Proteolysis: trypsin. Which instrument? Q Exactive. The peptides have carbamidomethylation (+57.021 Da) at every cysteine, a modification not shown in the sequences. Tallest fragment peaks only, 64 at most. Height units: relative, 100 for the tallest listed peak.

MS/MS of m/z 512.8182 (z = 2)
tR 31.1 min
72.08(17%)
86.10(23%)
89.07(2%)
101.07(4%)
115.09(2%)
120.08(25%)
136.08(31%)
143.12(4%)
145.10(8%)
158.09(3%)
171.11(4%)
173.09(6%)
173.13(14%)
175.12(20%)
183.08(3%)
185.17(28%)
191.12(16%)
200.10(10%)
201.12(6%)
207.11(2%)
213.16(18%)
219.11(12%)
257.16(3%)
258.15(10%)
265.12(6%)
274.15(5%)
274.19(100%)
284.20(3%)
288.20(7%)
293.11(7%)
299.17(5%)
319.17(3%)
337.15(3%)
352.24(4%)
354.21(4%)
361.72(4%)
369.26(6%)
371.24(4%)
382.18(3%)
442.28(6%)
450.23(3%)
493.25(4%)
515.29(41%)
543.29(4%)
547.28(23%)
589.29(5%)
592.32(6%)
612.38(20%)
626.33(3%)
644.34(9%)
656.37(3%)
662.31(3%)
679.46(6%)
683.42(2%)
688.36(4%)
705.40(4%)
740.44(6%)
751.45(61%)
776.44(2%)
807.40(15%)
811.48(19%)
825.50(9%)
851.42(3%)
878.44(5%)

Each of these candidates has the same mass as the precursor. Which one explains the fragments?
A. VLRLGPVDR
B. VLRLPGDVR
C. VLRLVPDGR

VLRLPGDVR, option B. How many b and y ions match? 5 for A, 7 for B and 5 for C.

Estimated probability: 99%
Identified fragments: y1 (175.12); y2 (274.19); y5 (543.29); y6 (656.37); b2 (213.16); b3 (369.26); b7 (751.45); y1-NH3 (158.09); y2-NH3 (257.16); b3-NH3 (352.24); a2 (185.17); Imm-V (72.08); Imm-L/I (86.10)
Another precursor seems to contribute: LVAQVAAPVR, 2+, precursor 512.32. Ions: b3 (284.20); y3 (371.24); y4 (442.28); y6 (612.38); y7 (740.44); y8 (811.48)